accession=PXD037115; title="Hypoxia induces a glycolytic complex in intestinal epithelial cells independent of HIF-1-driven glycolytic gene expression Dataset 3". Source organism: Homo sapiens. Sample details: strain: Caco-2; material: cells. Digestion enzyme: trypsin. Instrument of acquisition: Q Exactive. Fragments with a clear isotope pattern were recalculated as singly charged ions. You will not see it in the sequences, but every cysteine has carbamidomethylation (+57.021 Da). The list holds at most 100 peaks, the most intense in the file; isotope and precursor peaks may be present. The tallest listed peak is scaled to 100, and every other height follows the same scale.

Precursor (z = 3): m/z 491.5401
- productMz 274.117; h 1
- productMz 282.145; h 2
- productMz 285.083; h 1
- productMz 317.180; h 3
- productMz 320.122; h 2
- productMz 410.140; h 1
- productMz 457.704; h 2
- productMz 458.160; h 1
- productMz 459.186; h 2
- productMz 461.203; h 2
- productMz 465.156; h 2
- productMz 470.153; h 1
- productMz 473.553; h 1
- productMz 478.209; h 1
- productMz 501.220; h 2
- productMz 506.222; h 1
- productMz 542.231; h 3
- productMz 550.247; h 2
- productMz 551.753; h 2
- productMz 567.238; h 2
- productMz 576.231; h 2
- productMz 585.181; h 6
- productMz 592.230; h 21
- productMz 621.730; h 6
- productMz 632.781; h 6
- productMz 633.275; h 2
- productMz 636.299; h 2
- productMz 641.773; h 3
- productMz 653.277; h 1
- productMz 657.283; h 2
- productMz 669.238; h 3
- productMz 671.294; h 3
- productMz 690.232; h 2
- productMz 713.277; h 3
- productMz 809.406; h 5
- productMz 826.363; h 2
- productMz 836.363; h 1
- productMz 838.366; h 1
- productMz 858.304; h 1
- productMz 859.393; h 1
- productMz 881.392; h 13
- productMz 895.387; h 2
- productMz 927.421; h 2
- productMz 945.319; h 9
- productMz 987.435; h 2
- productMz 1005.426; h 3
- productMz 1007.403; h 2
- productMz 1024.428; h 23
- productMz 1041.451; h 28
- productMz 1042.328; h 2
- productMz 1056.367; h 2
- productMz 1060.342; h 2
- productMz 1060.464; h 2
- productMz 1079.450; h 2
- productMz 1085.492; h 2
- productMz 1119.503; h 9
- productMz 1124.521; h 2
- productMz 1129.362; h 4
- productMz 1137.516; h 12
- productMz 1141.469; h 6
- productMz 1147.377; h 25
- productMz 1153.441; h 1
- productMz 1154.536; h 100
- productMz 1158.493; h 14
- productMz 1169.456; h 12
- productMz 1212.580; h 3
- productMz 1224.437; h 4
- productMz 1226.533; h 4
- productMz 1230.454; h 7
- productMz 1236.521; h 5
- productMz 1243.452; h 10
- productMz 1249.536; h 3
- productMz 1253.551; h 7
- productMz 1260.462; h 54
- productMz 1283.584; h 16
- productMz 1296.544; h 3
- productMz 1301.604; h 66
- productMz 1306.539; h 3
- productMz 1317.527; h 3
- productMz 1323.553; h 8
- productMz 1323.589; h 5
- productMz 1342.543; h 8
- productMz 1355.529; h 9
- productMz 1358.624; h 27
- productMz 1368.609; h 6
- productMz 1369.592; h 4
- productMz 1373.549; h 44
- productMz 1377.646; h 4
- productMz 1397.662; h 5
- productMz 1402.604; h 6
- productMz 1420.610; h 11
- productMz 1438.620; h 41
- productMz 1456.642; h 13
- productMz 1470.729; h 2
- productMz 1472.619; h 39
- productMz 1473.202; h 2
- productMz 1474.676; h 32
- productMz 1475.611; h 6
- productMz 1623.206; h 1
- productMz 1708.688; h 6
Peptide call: VLISDSLDPCCR, carrying a calcium ion in place of two protons (+37.947 Da) at an undetermined site - 0.90
Source protein: D-3-phosphoglycerate dehydrogenase (PHGDH, O43175)
Position in protein: 9-20
Marked peaks: 1260.462 -> y10, 1373.549 -> y11, 1472.619 -> p, 1147.377 -> y9, 592.230 -> y4, 881.392 -> b8, 1355.529 -> y11-H2O, 945.319 -> y7, 621.730 -> y10-H2O++, 1129.362 -> y9-H2O, 1060.342 -> y8, 1042.328 -> y8-H2O